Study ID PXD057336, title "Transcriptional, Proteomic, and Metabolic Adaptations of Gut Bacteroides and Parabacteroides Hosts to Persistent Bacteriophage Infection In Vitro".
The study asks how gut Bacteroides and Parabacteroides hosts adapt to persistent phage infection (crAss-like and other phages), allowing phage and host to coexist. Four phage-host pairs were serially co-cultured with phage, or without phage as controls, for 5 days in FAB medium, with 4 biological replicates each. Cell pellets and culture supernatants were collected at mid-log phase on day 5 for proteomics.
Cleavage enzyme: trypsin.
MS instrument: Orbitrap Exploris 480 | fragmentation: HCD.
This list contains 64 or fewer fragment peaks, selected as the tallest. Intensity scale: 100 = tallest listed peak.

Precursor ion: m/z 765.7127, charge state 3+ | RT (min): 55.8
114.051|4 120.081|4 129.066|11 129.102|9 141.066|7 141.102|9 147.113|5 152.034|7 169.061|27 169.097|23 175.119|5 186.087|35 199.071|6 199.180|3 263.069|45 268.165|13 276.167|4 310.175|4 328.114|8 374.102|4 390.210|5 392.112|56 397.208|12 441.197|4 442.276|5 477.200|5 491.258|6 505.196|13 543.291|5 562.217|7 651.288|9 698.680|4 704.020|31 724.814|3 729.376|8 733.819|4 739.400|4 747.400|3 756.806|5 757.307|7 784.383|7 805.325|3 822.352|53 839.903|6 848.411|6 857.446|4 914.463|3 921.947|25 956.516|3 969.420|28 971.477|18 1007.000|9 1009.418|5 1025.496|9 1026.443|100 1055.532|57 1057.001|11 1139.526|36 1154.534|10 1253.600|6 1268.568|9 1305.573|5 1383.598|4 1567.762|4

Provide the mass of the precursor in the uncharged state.
In daltons, 2294.116, from (m/z − 1.00728) × 3.

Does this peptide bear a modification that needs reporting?
Modifications to report: none.

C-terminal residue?
That is lysine (K).

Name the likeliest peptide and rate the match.
GQPAVFQGEKVEGNDQTISYK
Assignment confidence: 99%

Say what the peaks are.
ion	m/z
y1	147.113
y2	310.175
y3	397.208
y6	739.400
y9	1025.496
y10	1154.534
y11	1253.600
y14	1567.762
y14^2	784.383
y15^2	848.411
y16^2	921.947
y17^2	971.477
y18^2	1007.000
y19^2	1055.532
y19^3	704.020
b2	186.087
y1-H2O	129.102
y15-NH3^2	839.903
b2-NH3	169.061
int(PAV)	268.165
int(PAVFQ)	543.291
F immonium	120.081
Likely also present: M[Oxidation]DELGFGNC[Carbamidomethyl]TNTR (2+, m/z 765.82): y1 175.119, b2 263.069, y2 276.167, y3 390.210, b3 392.112, y4 491.258, b4 505.196, b5 562.217, y5 651.288, y7 822.352, y8 969.420, y9 1026.443, y10 1139.526, y11 1268.568, y12 1383.598